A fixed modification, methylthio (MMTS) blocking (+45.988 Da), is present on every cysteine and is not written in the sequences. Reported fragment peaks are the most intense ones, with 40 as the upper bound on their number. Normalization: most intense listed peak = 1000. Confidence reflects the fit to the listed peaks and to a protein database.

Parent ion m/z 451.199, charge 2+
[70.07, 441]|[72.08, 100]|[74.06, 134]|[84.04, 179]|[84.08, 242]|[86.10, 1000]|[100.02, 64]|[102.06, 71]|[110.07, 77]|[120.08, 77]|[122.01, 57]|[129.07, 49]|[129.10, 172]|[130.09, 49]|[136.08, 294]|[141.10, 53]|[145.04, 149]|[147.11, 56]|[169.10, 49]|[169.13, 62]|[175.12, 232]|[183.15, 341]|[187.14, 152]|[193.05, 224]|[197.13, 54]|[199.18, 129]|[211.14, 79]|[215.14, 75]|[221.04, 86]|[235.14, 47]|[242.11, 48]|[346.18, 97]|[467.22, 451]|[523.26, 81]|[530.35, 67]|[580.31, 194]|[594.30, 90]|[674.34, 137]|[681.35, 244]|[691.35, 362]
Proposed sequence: ACTIYER
Probability: 0.99
PTMs: only the fixed ones
Elemental formula: C37H60N10O12S2
Neutral mass: 900.383 Da
Stretches of unproven order: A1-C2, Y5-E6
Fragment ions:
74.06,imm(T)
84.04,imm(E-H2O)
86.10,imm(L/I)
102.06,imm(E)
136.08,imm(Y)
175.12,y1
187.14,int(TI-CO)
193.05,a2
197.13,int(TI-H2O)
215.14,int(TI)
221.04,b2
467.22,y3
580.31,y4
681.35,y5

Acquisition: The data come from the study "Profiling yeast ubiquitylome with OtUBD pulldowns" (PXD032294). The sample was taken from Saccharomyces cerevisiae. Sample details: material: whole cell lysate, affinity pulldown eluate; medium: YPD; time: mid-exponential phase. Digest: trypsin. Instrument of acquisition: Q Exactive.